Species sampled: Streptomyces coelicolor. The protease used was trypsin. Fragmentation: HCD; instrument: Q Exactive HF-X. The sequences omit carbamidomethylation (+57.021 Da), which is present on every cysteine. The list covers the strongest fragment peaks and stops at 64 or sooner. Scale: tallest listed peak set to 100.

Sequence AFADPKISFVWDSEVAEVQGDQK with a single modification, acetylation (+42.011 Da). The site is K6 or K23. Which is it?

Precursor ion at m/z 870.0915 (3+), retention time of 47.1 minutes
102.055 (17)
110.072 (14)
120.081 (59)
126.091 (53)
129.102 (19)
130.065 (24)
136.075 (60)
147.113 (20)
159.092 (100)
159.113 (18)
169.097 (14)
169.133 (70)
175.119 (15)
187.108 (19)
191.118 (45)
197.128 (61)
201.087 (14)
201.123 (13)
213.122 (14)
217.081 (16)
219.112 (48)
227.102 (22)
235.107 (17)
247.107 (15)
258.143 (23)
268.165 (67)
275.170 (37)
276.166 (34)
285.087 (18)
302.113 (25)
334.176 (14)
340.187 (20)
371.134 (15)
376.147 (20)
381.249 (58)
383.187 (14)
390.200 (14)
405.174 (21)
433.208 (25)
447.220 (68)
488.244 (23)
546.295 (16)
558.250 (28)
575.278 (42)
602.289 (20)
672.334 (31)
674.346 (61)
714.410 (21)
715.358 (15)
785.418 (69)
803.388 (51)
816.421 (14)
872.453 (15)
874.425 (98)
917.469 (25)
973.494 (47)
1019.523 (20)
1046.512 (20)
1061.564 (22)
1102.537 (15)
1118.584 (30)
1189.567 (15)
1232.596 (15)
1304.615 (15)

The location is K6: AFADPK[Acetyl]ISFVWDSEVAEVQGDQK. The fragment evidence, y4 at 447.220, b7 at 785.418 and y8 at 874.425, agrees with K6 but not with K23.

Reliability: high, 99%
Peak assignments: 147.113 = y1 +K; 275.170 = y2 +Q; 390.200 = y3 +D; 447.220 = y4 +G; 575.278 = y5 +Q; 674.346 = y6 +V; 803.388 = y7 +E; 874.425 = y8 +A; 973.494 = y9 +V; 1102.537 = y10 +E; 1189.567 = y11 +S; 219.112 = b2 +AF; 405.174 = b4 +AD; 672.334 = b6 +PK[Acetyl]; 785.418 = b7 +I; 872.453 = b8 +S; 1019.523 = b9 +F; 1118.584 = b10 +V; 129.102 = y1-18; 258.143 = y2-17; 558.250 = y5-17; 191.118 = a2; 201.087 = int. AE; 201.123 = int. IS; 217.081 = int. SE; 235.107 = int. SF; 268.165 = int. PK[Acetyl]; 302.113 = int. WD; 334.176 = int. SFV; 381.249 = int. PK[Acetyl]I; 102.055 = imm(E); 120.081 = imm(F); 126.091 = imm(K(ac)-17); 159.092 = imm(W)